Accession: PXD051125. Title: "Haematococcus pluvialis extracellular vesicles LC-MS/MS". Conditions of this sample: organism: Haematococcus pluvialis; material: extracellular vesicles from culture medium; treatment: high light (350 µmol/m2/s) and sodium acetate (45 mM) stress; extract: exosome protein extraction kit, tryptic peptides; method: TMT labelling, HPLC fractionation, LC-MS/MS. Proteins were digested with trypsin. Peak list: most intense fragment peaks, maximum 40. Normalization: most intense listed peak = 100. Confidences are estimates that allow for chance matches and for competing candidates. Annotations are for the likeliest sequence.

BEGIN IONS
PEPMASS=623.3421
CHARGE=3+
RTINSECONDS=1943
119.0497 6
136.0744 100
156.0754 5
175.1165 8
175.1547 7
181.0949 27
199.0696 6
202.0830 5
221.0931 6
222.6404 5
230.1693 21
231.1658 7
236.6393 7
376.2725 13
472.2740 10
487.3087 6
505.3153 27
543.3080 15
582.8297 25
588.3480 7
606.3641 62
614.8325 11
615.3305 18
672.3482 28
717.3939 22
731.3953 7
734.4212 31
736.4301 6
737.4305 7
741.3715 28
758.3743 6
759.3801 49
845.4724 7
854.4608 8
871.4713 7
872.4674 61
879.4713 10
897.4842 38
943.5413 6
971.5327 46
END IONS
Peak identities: 376.27 = y1 +K[TMT6plex], 505.32 = y2 +E, 606.36 = y3 +T, 734.42 = y4 +Q, 897.48 = y5 +Y, 472.27 = b2 +[TMT6plex]-NQ, 543.31 = b3 +A, 672.35 = b4 +E, 759.38 = b5 +S, 872.47 = b6 +L, 971.53 = b7 +V, 487.31 = y2-H2O, 588.35 = y3-H2O, 717.39 = y4-NH3, 879.47 = y5-H2O, 741.37 = b5-H2O, 854.46 = b6-H2O, 943.54 = a7, 136.07 = immonium Y, 230.17 = cleaved tag
Assignment: [TMT6plex]-NQAESLVYQTEK[TMT6plex]
ID confidence: confident
PTMs: a TMT 6/10/11-plex tag on the N-terminus and a TMT 6/10/11-plex tag on K12
Error: -2.6 ppm
Cleavages seen: 10 of 11
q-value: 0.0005
Order not fixed by the main ion series: N1-Q2